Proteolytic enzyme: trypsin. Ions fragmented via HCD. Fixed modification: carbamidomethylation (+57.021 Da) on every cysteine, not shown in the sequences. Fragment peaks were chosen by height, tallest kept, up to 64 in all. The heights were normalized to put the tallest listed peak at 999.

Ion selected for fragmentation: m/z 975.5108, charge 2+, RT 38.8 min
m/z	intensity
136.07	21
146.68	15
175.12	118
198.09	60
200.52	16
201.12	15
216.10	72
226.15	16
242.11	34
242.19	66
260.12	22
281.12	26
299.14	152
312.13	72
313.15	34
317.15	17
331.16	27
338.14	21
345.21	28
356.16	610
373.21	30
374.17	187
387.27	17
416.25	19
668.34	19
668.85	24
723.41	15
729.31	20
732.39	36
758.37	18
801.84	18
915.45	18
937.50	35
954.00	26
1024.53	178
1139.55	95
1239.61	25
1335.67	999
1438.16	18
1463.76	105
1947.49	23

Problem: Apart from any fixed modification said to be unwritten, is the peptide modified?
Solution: Yes, it carries carbamylation on the N-terminus.

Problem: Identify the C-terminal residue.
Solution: R, arginine.

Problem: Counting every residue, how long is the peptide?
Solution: Residue count: 18.

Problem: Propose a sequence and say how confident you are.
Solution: [Carbamyl]-ATTGLKPVDSGCVAYVLR
Reliability: 99%

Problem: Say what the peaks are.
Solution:
| m/z | ion |
|---|---|
| 175.12 | y1+ |
| 387.27 | y3+ |
| 937.50 | y8+ |
| 1024.53 | y9+ |
| 1139.55 | y10+ |
| 1335.67 | y12+ |
| 668.34 | y12++ |
| 1463.76 | y13+ |
| 732.39 | y13++ |
| 216.10 | b2+ |
| 317.15 | b3+ |
| 374.17 | b4+ |
| 198.09 | b2-H2O+ |
| 299.14 | b3-H2O+ |
| 356.16 | b4-H2O+ |
| 226.15 | int. KP |
| 242.11 | int. TTG-H2O |
| 242.19 | int. LK |
| 260.12 | int. TTG |
| 373.21 | int. TTGL |
| 136.07 | imm(Y) |
| 668.85 | y12++ isotope |

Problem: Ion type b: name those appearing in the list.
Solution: b2, b3 and b4.

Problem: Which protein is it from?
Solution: Endoplasmic reticulum transmembrane helix translocase (ATP13A1, Q9HD20), residues 399 to 416.

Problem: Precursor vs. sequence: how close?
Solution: +1.5 ppm, based on a calculated m/z of 975.5093.

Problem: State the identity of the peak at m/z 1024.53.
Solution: The peak at m/z 1024.53 is y9+: the last 9 residues (SGCVAYVLR), charge 1+.